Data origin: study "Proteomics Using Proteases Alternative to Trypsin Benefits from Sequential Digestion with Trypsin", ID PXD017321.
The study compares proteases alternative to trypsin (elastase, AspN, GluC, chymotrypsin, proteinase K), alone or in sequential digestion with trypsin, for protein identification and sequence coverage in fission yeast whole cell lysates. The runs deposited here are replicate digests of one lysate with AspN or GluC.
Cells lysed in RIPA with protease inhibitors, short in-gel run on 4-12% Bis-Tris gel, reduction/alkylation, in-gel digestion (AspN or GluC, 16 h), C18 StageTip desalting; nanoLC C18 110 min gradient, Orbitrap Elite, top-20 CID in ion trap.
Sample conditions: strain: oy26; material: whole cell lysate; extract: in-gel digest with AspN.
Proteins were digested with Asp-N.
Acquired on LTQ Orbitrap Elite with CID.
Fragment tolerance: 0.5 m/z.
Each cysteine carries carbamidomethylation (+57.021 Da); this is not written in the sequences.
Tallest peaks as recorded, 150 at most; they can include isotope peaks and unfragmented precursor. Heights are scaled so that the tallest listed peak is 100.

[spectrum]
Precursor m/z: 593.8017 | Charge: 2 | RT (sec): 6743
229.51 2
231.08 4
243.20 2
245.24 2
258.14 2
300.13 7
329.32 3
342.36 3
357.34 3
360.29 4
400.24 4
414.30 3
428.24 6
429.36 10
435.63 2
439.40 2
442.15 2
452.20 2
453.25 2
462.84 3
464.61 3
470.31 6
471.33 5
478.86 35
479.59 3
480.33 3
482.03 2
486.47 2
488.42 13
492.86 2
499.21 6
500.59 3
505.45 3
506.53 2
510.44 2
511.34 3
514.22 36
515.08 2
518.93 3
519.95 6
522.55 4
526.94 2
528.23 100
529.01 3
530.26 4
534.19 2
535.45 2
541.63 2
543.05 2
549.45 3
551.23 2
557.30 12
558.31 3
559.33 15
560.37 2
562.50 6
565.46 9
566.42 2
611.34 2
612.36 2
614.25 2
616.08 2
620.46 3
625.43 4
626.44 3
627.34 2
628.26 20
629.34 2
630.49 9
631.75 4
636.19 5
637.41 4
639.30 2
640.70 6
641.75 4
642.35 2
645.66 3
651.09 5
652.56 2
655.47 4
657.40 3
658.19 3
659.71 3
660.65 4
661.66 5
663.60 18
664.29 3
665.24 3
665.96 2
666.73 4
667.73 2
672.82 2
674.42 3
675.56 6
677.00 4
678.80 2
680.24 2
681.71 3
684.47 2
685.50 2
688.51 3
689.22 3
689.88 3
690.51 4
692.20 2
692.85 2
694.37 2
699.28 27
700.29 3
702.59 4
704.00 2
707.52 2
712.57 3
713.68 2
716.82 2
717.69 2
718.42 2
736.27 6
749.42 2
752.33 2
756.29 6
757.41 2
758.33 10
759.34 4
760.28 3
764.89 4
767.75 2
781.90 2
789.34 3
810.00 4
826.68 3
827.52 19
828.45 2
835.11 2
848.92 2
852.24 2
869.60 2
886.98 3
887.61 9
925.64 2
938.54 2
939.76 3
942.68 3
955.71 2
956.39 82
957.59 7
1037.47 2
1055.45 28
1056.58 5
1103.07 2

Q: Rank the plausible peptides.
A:
* DAIEQAAQEVI	very strong, 99%

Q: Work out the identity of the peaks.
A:
300.13  b3
360.29  y3
429.36  b4
488.42  y4
557.30  b5
558.31  b5 13C
559.33  y5
560.37  y5 13C
628.26  b6
629.34  b6 13C
630.49  y6
699.28  b7
700.29  b7 13C
758.33  y7
759.34  y7 13C
827.52  b8
828.45  b8 13C
887.61  y8
956.39  b9
1037.47  b10-H2O
1055.45  b10
1056.58  b10 13C

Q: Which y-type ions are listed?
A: y3, y4, y5, y6, y7 and y8.

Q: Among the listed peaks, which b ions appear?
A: b3, b4, b5, b6, b7, b8, b9 and b10.